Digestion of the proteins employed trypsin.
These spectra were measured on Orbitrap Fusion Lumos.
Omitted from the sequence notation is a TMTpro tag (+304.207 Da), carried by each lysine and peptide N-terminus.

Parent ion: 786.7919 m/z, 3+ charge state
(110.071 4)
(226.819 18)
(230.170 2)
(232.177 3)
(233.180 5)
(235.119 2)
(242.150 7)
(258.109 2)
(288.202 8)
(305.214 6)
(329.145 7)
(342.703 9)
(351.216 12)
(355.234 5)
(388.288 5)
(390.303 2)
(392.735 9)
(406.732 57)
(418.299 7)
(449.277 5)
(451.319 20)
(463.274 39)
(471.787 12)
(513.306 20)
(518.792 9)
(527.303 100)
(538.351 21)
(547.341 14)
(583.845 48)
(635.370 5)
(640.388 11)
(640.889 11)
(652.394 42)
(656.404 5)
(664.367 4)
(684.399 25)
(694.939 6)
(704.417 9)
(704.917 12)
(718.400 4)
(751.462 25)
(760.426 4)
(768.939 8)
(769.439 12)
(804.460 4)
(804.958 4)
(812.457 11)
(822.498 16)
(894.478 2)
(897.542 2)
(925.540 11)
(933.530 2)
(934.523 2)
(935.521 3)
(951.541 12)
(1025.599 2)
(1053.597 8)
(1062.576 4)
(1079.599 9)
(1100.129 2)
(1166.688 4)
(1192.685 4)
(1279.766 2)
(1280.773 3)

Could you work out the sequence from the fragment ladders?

Precursor record: m/z 786.7919 | charge 3+ | neutral mass 2357.354 Da.

Reading from the C-terminal end, the y series starts at water plus a proton (19.018):
y1 451.319: +432.301 = K(+304.21)
y2 538.351: +87.032 = S
y3 652.394: +114.043 = N
y4 751.462: +99.068 = V
y5 822.498: +71.036 = A
y6 951.541: +129.043 = E
y7 1079.599: +128.058 = Q
y8 1192.685: +113.086 = L/I
From the last y ion up to MH+: 1165.68 = a gap, not read here

b series read N-terminus first; origin at a proton (1.007):
b1 418.299: +417.292 = L/I with the terminal +304.21
b2 547.341: +129.042 = E
b3 684.399: +137.058 = H
b4 812.457: +128.058 = Q
b5 925.540: +113.083 = L/I
b6 1053.597: +128.057 = Q
b7 1166.688: +113.091 = L/I
b8 1279.766: +113.078 = L/I

The peptide comes out as LEHQLQLLQEAVNSK, calculated mass 2357.356 Da. The mass differences alone cannot distinguish L from I.

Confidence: confident
Labelled peaks: 110.071 -> imm H; 242.150 -> internal-QL; 258.109 -> internal-QE; 305.214 -> whole tag; 329.145 -> internal-QEA; 342.703 -> b3++; 355.234 -> internal-LQL; 390.303 -> a1+; 406.732 -> b4++; 418.299 -> b1+; 451.319 -> y1+; 463.274 -> b5++; 518.792 -> b6-NH3++; 527.303 -> b6++; 538.351 -> y2+; 547.341 -> b2+; 583.845 -> b7++; 635.370 -> y3-NH3+; 640.388 -> b8++; 640.889 -> b8++ isotope; 652.394 -> y3+; 656.404 -> a3+; 684.399 -> b3+; 704.417 -> b9++; 704.917 -> b9++ isotope; 751.462 -> y4+; 760.426 -> b10-NH3++; 768.939 -> b10++; 769.439 -> b10++ isotope; 804.460 -> b11++; 804.958 -> b11++ isotope; 812.457 -> b4+; 822.498 -> y5+; 897.542 -> a5+; 925.540 -> b5+; 933.530 -> y6-H2O+; 934.523 -> y6-NH3+; 935.521 -> y6-NH3+ isotope; 951.541 -> y6+; 1025.599 -> a6+; 1053.597 -> b6+; 1062.576 -> y7-NH3+; 1079.599 -> y7+; 1166.688 -> b7+; 1192.685 -> y8+; 1279.766 -> b8+; 1280.773 -> b8+ isotope